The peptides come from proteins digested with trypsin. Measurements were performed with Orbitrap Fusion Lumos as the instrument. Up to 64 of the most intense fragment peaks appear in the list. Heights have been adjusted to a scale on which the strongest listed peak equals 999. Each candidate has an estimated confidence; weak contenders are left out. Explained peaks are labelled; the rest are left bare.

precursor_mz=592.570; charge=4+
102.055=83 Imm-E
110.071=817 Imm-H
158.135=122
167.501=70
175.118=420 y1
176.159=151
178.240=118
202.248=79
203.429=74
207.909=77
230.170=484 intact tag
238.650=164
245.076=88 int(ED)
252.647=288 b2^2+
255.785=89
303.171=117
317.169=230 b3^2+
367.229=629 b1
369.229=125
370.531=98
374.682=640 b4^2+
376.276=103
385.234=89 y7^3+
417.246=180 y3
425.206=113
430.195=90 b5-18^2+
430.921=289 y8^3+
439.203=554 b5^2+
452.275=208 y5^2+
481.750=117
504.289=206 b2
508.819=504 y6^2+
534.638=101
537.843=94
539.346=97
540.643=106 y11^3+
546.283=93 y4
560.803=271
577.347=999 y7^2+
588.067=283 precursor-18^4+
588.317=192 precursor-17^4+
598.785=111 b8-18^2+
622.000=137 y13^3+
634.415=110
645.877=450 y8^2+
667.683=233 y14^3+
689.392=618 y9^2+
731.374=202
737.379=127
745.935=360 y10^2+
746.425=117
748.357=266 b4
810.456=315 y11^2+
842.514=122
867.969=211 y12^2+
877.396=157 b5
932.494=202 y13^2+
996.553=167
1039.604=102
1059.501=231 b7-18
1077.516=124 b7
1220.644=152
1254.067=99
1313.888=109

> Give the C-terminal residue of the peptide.
That is arginine (R).

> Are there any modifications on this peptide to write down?
Yes. Modification list: a TMT 6/10/11-plex tag on the N-terminus and a TMT 6/10/11-plex tag on K11.

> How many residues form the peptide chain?
Peptide length = 15 residues.

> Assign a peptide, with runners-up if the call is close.
[TMT6plex]-HHEDEISHHIK[TMT6plex]EIER
Est. probability: 99%

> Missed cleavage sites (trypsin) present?
Cleavage was missed after K11, for a total of 1.

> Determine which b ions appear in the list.
b1, b2, b3, b4, b5 and b7.

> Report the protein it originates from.
ATPase inhibitor, mitochondrial (A0ABI7ZT71), residues 102 to 116; it is shared, with other genes numbering 1.